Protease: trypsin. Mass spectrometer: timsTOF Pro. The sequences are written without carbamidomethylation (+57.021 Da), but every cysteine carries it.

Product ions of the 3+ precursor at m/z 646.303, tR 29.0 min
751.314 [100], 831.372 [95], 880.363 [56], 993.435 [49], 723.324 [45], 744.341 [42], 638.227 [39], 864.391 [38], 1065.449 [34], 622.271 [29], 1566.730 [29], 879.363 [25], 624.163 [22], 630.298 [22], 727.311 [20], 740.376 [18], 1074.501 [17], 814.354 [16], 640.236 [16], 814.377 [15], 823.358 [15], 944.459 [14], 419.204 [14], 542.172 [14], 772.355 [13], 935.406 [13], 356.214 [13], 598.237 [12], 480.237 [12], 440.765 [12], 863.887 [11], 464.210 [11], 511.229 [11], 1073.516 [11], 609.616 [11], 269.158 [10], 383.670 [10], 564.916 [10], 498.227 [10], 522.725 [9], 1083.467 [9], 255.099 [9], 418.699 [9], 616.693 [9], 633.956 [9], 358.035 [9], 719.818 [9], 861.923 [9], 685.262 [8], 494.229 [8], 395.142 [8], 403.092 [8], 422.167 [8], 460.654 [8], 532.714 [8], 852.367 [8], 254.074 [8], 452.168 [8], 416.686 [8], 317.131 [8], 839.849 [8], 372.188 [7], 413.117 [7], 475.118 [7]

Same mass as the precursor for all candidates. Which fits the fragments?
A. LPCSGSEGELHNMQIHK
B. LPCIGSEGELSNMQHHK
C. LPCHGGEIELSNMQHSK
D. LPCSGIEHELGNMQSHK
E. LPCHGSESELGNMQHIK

Best fit: C

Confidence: 99%
Fragment assignments:
m/z 630.30: y5
m/z 744.34: y6
m/z 831.37: y7
m/z 944.46: y8
m/z 1073.52: y9
m/z 863.89: y15²⁺
m/z 622.27: b6
m/z 751.31: b7
m/z 864.39: b8
m/z 993.44: b9
m/z 719.82: b13²⁺
m/z 1566.73: b14
m/z 852.37: b15²⁺
m/z 727.31: y6-NH3
m/z 814.35: y7-NH3
m/z 464.21: y8-NH3²⁺
m/z 723.32: a7
m/z 356.21: internal IEL
m/z 452.17: internal PCHG
m/z 638.23: internal PCHGGE